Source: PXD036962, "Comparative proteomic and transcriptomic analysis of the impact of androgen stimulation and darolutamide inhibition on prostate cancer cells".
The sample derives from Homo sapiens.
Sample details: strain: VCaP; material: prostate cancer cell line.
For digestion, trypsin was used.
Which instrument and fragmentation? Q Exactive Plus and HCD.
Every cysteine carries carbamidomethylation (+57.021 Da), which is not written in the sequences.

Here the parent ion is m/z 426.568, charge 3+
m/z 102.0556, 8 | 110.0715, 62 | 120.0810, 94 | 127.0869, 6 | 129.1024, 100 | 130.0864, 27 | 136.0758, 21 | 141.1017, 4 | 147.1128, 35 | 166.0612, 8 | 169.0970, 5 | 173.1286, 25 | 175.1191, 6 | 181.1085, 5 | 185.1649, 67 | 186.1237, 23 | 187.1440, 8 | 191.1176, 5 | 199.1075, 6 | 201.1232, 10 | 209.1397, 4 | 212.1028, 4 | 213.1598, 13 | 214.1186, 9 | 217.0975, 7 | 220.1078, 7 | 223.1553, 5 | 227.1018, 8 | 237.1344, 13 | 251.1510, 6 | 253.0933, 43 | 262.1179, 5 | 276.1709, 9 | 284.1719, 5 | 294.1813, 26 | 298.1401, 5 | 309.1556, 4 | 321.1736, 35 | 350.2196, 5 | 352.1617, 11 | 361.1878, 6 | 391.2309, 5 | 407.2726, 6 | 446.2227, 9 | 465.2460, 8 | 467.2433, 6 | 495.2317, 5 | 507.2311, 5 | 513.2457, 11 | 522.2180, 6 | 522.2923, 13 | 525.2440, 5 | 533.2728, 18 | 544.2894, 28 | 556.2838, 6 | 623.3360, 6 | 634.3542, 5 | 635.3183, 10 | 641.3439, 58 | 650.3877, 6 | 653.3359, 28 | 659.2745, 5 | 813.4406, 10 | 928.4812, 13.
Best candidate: IVHDYKDIFK
Assignment confidence: firm
Competing matches: none
Mods: none
Elemental formula: C61H92N14O16
Observed mass: 1276.682 Da
Fragment matches:
* 110.07 = Imm-H
* 120.08 = Imm-F
* 129.10 = y1-18
* 130.09 = y1-17
* 136.08 = Imm-Y
* 147.11 = y1
* 185.16 = a2
* 209.14 = int(VH-28)
* 213.16 = b2
* 237.13 = int(VH)
* 253.09 = int(HD)
* 276.17 = y2-18
* 294.18 = y2
* 350.22 = b3
* 352.16 = int(VHD)
* 465.25 = b4
* 522.22 = int(DYKD)
* 522.29 = y4
* 533.27 = y8(2+)
* 650.39 = y5
* 928.48 = y7